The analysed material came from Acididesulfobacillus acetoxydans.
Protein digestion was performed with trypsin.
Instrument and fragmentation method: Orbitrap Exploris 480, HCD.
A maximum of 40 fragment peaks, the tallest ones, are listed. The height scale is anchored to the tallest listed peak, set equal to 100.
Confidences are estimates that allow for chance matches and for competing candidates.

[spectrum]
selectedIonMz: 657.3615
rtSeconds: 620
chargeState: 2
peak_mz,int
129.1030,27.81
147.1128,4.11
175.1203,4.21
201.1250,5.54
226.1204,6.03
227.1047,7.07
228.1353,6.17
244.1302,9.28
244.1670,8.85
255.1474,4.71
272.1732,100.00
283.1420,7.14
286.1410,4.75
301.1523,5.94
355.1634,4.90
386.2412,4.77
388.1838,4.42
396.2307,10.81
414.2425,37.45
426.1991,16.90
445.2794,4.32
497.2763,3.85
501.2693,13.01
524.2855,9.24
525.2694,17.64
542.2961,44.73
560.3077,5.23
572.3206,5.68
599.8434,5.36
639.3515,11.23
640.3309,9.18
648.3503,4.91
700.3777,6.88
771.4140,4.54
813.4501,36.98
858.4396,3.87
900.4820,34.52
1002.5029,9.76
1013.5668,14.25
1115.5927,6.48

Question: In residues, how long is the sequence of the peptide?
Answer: It has 13 residues.

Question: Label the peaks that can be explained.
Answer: y1-18 129.10 | y1 147.11 | b3-18 283.14 | b3 301.15 | int. GKLS 386.24 | y4 445.28 | b5 501.27 | y12(2+) 599.84 | prec-18(2+) 648.35 | y8 813.45 | y9 900.48 | y10 1013.57

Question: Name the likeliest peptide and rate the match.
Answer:
1. DGKLSPEAAAQVK: 0.98
Apparently also in the isolation window: VTLGSSAQGTPAAR [z=2] - y1 175.12 | b2 201.13 | y6 572.32 | y7 700.38 | y8 771.41 | y11 1002.50 | y12 1115.59